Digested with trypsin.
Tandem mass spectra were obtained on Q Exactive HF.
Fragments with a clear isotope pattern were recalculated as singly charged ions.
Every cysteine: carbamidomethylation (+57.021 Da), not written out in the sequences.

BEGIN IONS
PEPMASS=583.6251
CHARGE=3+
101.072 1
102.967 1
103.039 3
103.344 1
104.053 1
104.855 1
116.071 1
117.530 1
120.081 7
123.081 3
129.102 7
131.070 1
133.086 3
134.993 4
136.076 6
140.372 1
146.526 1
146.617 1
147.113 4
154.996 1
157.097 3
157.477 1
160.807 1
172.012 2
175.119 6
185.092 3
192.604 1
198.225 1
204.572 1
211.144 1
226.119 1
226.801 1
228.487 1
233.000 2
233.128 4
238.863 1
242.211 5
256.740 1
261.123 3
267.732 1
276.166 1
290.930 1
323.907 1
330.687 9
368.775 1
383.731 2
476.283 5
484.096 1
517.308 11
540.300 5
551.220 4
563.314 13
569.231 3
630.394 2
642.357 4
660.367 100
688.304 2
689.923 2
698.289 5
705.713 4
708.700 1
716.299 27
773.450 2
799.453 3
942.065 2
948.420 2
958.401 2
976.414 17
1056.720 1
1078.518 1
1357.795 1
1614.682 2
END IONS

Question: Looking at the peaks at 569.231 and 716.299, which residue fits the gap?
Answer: The difference is 147.068, which corresponds to phenylalanine (F), residue mass 147.068.

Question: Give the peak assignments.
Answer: 120.081 -> F immonium, 136.076 -> Y immonium, 157.097 -> PS-CO internal, 175.119 -> y1, 185.092 -> PS internal, 211.144 -> IP internal, 233.128 -> PY-CO internal, 261.123 -> PY internal, 330.687 -> y6++, 476.283 -> y4, 551.220 -> b5-H2O, 563.314 -> y5, 569.231 -> b5, 642.357 -> y6-H2O, 660.367 -> y6, 688.304 -> a6, 698.289 -> b6-H2O, 716.299 -> b6, 773.450 -> y7, 948.420 -> a8, 958.401 -> b8-H2O, 976.414 -> b8

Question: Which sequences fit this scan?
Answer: ESHTNFPYIPSSTIR
Conf.: very high, 99%